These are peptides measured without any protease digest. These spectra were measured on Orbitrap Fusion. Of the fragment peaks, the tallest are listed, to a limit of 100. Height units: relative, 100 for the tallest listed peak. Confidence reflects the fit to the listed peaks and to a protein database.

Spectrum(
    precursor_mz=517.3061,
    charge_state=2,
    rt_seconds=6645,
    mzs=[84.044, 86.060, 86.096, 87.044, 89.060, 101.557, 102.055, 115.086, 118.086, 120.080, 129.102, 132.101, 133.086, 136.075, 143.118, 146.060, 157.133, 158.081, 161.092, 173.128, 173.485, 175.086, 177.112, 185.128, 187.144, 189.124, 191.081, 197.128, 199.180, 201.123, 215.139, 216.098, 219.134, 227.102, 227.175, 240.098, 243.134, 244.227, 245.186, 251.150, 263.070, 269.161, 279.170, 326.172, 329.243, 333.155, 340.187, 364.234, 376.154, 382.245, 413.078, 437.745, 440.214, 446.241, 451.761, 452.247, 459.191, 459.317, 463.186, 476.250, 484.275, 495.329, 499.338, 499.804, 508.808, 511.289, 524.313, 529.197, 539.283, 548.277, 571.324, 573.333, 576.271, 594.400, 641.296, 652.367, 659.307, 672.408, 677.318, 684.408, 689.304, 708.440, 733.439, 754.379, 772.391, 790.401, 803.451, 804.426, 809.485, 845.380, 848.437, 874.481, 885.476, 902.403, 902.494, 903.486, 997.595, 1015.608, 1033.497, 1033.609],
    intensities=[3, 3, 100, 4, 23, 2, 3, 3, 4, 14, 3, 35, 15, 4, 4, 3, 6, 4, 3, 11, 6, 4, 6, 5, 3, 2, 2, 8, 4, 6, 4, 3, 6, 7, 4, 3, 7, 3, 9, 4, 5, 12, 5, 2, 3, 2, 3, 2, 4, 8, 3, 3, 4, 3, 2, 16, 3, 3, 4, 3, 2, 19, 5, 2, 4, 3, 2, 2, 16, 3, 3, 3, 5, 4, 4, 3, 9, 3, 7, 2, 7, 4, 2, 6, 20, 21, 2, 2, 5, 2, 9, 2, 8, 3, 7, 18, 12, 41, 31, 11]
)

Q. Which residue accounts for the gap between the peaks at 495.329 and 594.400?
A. That is a gap of 99.071, so it matches valine (V) (residue mass 99.068).

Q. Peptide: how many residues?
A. The peptide is 9 residues long.

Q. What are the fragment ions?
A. {"a1": 84.044, "Imm-L/I": 86.096, "y1": 132.101, "a2": 197.128, "y2-18": 251.150, "y2": 269.161, "b3": 326.172, "y3-18": 364.234, "y3": 382.245, "b4": 440.214, "b8^2": 451.761, "y4": 495.329, "a5": 511.289, "b5": 539.283, "y5": 594.400, "b6": 652.367, "y6": 708.440, "y7": 809.485, "b8-17": 885.476, "precursor": 1033.609}

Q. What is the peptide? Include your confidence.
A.
* [-17.0265]-QLTNVILHL | 0.99